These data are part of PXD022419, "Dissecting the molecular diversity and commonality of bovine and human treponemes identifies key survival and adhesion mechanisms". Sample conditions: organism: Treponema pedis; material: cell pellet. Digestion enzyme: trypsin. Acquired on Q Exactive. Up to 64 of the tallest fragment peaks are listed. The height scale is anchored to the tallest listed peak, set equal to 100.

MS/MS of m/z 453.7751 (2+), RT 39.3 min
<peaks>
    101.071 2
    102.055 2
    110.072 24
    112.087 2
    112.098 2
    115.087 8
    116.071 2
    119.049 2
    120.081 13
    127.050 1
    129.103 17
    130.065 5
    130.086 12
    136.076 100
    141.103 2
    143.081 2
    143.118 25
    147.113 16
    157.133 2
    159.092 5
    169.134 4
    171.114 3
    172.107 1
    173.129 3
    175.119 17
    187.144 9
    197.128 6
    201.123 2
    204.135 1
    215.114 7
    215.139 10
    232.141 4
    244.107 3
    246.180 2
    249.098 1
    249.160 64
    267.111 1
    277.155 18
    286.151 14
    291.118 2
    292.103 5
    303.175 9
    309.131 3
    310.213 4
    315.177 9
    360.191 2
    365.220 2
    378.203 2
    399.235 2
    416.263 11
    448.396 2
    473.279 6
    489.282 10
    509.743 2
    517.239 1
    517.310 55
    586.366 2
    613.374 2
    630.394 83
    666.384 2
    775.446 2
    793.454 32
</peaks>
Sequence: IYITIAGR
Match confidence: near certain
Elemental formula: C42H71N11O11
Precursor mass error: +2.4 ppm
Bonds covered: 7 of 7
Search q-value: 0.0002
Measured neutral mass: 905.536 Da
Matched peaks:
112.087 R-NH3 immonium
136.076 Y immonium
175.119 y1
187.144 int. IT-CO
197.128 int. IT-H2O
215.114 y2-NH3
215.139 int. IT
232.141 y2
249.160 a2
277.155 b2
286.151 y3-NH3
303.175 y3
360.191 int. YIT-H2O
378.203 int. YIT
399.235 y4-NH3
416.263 y4
473.279 b4-H2O
517.310 y5
586.366 b5-H2O
613.374 y6-NH3
630.394 y6
775.446 y7-H2O
793.454 y7